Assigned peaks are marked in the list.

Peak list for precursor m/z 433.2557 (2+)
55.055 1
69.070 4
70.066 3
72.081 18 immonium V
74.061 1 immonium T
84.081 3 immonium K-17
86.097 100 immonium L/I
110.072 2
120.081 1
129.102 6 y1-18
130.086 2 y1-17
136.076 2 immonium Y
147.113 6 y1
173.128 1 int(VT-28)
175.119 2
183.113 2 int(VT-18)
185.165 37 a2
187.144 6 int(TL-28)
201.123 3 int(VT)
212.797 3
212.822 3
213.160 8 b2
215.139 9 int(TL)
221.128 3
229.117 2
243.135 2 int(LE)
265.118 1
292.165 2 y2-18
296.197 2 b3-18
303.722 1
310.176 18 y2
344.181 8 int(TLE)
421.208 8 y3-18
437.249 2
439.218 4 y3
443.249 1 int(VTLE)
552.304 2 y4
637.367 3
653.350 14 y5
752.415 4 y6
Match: IVTLEYK (prob. 0.99)
Molecular formula: C41H68N8O12
Calculated mass: 864.4957 Da
Precursor error: +1.4 ppm
Matched intensity: 89%
Bond coverage: 6 of 6
Measured neutral mass: 864.497 Da
Order taken from the database: none

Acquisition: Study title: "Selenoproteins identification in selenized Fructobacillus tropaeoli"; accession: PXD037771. Sample source (organism): Fructobacillus tropaeoli. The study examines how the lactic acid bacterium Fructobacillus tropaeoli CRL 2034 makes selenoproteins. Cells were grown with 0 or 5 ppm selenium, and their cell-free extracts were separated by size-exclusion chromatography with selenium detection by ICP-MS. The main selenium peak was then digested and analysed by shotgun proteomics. Sample conditions: strain: CRL 2034; material: cell-free extract; medium: MRSf; time: 24 h growth; extract: size-exclusion chromatography selenium peak fraction, trypsin digest. For digestion, trypsin was used. Spectra were acquired by HCD fragmentation; the instrument was Q Exactive HF.